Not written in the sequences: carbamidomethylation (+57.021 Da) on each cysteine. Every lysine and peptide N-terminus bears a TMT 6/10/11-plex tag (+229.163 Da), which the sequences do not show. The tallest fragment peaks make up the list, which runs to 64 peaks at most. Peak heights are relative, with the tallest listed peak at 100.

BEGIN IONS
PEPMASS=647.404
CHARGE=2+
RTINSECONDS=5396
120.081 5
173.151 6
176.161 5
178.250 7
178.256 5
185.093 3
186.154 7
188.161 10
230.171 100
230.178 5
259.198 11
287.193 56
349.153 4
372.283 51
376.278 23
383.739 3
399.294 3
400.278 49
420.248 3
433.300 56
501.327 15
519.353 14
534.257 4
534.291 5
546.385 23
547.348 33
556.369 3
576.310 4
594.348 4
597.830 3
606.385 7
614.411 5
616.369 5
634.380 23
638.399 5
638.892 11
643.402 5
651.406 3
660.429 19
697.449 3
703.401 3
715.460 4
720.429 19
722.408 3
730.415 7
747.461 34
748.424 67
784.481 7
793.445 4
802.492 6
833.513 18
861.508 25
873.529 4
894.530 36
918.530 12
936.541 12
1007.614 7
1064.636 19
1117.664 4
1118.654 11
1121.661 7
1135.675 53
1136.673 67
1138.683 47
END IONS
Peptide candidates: {"GIFSNIGK": "very high, 99%"}
Calculated monoisotopic mass: 1292.7858 Da
Matched intensity: 67%
Bonds covered: 7 of 7
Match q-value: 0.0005
From protein: DUF3137 domain-containing protein (Dhaf_0676, B8FVV5)
Protein's organism: Desulfitobacterium hafniense
Measured neutral mass: 1292.793 Da
Order not shown by the fragments: none
Fragment annotation: 376.28 y1 | 433.30 y2 | 546.39 y3 | 660.43 y4 | 747.46 y5 | 894.53 y6 | 1007.61 y7 | 287.19 b1 | 400.28 b2 | 547.35 b3 | 634.38 b4 | 748.42 b5 | 861.51 b6 | 918.53 b7 | 643.40 y4-NH3 | 616.37 b4-H2O | 730.42 b5-H2O | 259.20 a1 | 372.28 a2 | 519.35 a3 | 606.39 a4 | 720.43 a5 | 833.51 a6 | 638.40 p-H2O++ | 638.89 p-NH3++ | 349.15 internal FSN | 120.08 immonium F | 230.17 whole tag

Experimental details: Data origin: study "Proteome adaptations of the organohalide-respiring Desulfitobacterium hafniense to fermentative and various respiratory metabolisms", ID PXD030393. The material is from Desulfitobacterium hafniense DCB-2. Experimental condition: strain: DCB-2; material: cells; extract: OFF-Gel peptide fraction; fraction: 12. Digestion was done with trypsin. Spectra were acquired by HCD fragmentation; the instrument was Orbitrap Fusion Lumos.